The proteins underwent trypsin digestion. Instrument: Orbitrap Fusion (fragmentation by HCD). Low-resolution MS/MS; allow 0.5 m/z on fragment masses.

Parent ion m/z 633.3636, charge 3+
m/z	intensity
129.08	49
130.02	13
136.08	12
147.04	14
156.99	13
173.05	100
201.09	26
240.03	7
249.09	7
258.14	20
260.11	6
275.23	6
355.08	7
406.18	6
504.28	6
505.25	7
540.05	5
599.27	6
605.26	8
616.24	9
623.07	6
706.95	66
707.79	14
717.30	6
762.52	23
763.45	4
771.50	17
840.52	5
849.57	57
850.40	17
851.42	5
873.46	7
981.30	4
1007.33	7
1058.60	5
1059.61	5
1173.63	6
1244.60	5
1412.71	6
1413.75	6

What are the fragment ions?
147.04	y_1 +K
275.23	y_2 +K
406.18	y_3 +M
505.25	y_4 +V
717.30	y_6 +IV
873.46	y_8 +GV
1058.60	y_10 +GK
1173.63	y_11 +D
1244.60	y_12 +A
623.07	y_12^2
1412.71	y_14 +PA
706.95	y_14^2
771.50	y_15^2 +E
849.57	y_17^2 +GV
201.09	b_2 +TV
129.08	y_1-H2O
762.52	y_15-H2O^2
240.03	b_3-H2O
504.28	b_11-H2O^2
173.05	a_2
258.14	b_3 or y_2-NH3
1413.75	y_14 M+1

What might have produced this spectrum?
* TVGVEPAADGKGVIVVMKK (prob. 0.99)

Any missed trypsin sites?
2, located after K11 and K18.

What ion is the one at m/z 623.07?
At m/z 623.07: y_12^2, corresponding to the last 12 residues (ADGKGVIVVMKK), charge 2+.

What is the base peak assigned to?
Assignment for m/z 173.05: a_2, i.e. the first 2 residues (TV), charge 1+, minus CO.